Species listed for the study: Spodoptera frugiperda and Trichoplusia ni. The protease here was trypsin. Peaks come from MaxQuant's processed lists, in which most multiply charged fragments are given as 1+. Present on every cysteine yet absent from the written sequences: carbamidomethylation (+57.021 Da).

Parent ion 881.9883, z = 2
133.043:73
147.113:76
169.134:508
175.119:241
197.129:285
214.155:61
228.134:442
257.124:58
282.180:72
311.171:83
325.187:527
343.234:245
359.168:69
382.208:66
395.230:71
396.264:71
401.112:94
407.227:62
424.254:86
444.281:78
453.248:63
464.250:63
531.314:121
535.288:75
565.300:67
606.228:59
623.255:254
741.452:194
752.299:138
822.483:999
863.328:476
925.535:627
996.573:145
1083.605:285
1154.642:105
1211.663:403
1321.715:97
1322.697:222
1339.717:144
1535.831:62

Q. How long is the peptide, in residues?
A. It contains 18 residues.

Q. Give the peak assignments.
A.
147.113  y1 +K
343.234  y3 +PV
444.281  y4 +T
531.314  y5 +S
741.452  y7 +PI
925.535  y9 +PS
996.573  y10 +A
1083.605  y11 +S
1154.642  y12 +A
1211.663  y13 +G
1339.717  y14 +Q
1535.831  y16 +PV
228.134  b2 +LN
325.187  b3 +P
424.254  b4 +V
1321.715  y14-18
1322.697  y14-17
407.227  b4-17
535.288  b5-17
169.134  internal-PV-28
197.129  internal-PV
257.124  internal-QGA
311.171  internal-NPV
382.208  internal-PVQG
395.230  internal-PSPI
453.248  internal-PVQGA

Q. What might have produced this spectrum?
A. LNPVQGASAPSPISTPVK - 99%

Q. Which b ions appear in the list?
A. b2, b3 and b4.

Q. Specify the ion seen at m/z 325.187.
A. The peak at m/z 325.187 belongs to b3, i.e. the first 3 residues (LNP), charge 1+.

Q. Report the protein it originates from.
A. Protein polybromo-1 isoform X1 (LOC118270246, A0A9R0DVM1, Spodoptera frugiperda), residues 491 to 508; number of other genes with the same peptide: 1.